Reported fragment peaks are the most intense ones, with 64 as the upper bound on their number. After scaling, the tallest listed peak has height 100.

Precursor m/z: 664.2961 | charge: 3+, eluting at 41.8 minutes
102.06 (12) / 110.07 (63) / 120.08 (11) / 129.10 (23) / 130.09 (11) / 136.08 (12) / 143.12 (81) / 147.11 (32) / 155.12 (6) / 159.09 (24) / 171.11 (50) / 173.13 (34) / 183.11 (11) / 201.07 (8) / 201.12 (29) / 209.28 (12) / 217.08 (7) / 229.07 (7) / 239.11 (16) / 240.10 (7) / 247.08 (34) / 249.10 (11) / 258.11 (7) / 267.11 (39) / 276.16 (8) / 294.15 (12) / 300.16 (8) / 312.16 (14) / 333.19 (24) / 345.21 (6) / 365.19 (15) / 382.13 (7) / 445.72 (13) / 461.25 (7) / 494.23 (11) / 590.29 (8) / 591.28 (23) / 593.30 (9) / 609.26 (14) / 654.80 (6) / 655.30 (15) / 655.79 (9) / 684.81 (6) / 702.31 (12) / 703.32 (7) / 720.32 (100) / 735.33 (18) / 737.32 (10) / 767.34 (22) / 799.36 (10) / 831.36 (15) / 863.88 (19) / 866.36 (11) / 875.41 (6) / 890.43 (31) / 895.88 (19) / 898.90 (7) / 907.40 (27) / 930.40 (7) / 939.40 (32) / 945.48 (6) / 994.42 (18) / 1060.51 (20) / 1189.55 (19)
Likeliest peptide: LSEQTERYDEM[+15.9949]VEAM[+15.9949]K (99%)
Chemical formula: C81H131N21O33S2
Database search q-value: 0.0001
Neutral mass: 1989.866 Da
Annotated peaks:
173.13  a2
939.40  y15^2+
147.11  y1
201.12  b2
907.40  y15-CH4SO^2+
129.10  y1-H2O
767.34  y12^2+
895.88  y14^2+
863.88  y14-CH4SO^2+
735.33  y12-CH4SO^2+
365.19  y3
831.36  y13^2+
312.16  b3-H2O
102.06  imm(E)
294.15  y2
136.08  imm(Y)
130.09  y1-NH3
183.11  b2-H2O
494.23  y4
799.36  y13-CH4SO^2+
593.30  y5
300.16  VEA internal
930.40  y15-H2O^2+
Further peaks fit a co-eluting peptide: HEDNLQEQWK, 2+, precursor 663.81. Ions: b2 267.11, y2 333.19, b3 382.13, y3 461.25, y4 590.29, b5 609.26, b6 737.32, b7 866.36, y7 945.48, b8 994.42, y8 1060.51, y9 1189.55

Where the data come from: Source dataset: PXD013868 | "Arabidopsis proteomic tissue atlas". Material from Arabidopsis thaliana was analysed. Digested with trypsin. Instrument: Q Exactive HF; fragmentation: HCD.